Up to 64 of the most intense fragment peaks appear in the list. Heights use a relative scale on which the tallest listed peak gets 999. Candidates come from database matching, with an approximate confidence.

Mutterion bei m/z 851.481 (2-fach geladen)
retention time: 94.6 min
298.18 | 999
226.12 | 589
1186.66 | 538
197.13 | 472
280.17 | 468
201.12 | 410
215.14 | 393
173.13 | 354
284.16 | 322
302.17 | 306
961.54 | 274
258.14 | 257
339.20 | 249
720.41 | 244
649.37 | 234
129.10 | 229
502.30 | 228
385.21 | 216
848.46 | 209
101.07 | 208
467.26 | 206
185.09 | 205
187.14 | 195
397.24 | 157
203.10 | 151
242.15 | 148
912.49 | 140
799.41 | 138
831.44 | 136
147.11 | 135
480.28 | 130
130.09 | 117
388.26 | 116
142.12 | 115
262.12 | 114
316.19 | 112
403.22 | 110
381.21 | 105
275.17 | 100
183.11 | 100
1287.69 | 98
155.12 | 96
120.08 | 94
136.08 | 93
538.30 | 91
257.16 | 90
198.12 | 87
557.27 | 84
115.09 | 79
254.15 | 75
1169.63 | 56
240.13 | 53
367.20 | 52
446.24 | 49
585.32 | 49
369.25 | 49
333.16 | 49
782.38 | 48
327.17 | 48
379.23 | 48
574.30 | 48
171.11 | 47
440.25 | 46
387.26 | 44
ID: ITTVTPQIQAFNLQK
Confidence: confident
Modified residues: none
Formula: C77H128N20O23
Monoisotopic mass: 1700.9461 Da
Matched intensity: 81%
Protein: Cell division cycle protein 27 homolog (Cdc27, A2A6Q5)
Residues: 443-457
Precursor neutral mass: 1700.947 Da
Residues whose order the peaks leave open: I1-T2, V4-T5, P6-Q7
Marked peaks: 101.07 is imm Q, 120.08 is imm F, 129.10 is y1-H2O, 130.09 is y1-NH3, 147.11 is y1, 173.13 is int TV-CO, 183.11 is int TV-H2O, 185.09 is int TT-H2O, 187.14 is a2, 197.13 is b2-H2O, 198.12 is int PQ-CO, 201.12 is int TV, 203.10 is int TT, 215.14 is b2, 226.12 is int PQ, 242.15 is int QI, 257.16 is y2-H2O, 258.14 is y2-NH3, 262.12 is int FN, 275.17 is y2, 284.16 is int TTV-H2O, 298.18 is b3-H2O, 302.17 is int TTV, 316.19 is b3, 327.17 is int TPQ, 333.16 is int AFN, 339.20 is int PQI, 388.26 is y3, 397.24 is b4-H2O, 403.22 is int TTVT, 440.25 is int TPQI, 446.24 is int AFNL, 467.26 is int PQIQ, 502.30 is y4, 538.30 is int PQIQA, 585.32 is y10-NH3^2, 649.37 is y5, 720.41 is y6, 831.44 is y7-NH3, 848.46 is y7, 961.54 is y8, 1169.63 is y10-NH3, 1186.66 is y10

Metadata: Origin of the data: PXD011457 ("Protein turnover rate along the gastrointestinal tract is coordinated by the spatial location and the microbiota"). The sample is from Mus musculus. Sample details: fraction: SAX fraction pH 11. The peptides come from proteins digested with trypsin. Ions fragmented via HCD.